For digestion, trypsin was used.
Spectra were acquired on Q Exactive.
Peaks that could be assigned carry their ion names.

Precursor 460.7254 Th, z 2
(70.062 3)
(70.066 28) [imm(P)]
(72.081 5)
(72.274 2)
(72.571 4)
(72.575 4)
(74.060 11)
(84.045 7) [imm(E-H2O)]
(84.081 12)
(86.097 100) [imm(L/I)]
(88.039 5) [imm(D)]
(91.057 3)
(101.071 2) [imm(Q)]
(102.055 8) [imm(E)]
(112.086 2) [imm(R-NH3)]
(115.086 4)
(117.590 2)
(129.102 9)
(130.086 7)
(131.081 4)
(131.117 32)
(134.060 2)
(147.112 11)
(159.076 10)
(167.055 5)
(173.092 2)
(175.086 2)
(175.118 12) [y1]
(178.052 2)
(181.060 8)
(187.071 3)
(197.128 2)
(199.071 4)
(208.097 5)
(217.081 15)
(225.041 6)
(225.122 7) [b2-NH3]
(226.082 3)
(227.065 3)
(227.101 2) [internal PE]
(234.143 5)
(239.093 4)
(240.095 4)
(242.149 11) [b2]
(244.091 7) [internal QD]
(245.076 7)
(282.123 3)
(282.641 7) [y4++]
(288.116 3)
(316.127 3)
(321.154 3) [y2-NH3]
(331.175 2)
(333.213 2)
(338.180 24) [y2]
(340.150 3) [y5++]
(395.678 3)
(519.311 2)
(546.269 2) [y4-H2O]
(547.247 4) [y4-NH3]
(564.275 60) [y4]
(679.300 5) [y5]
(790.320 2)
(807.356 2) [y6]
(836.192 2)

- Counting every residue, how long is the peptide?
  Number of residues: 7.

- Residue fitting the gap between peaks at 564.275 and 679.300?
  It works out to 115.025, which fits aspartate (D) (residue mass 115.027).

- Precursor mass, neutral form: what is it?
  Take the m/z, subtract 1.00728, multiply what remains by 2, and you get 919.436 Da.

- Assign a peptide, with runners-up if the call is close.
  LQDPEYR
Posterior probability: 95%

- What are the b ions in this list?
  b2.

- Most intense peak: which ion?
  m/z 86.097, ion imm(L/I), the immonium ion of leucine or isoleucine.

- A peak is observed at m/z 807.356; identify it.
  The annotation at m/z 807.356 is y6, which stands for the last 6 residues (QDPEYR), charge 1+.

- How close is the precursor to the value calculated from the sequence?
  A theoretical m/z of 460.7272 puts the error at -4.0 ppm.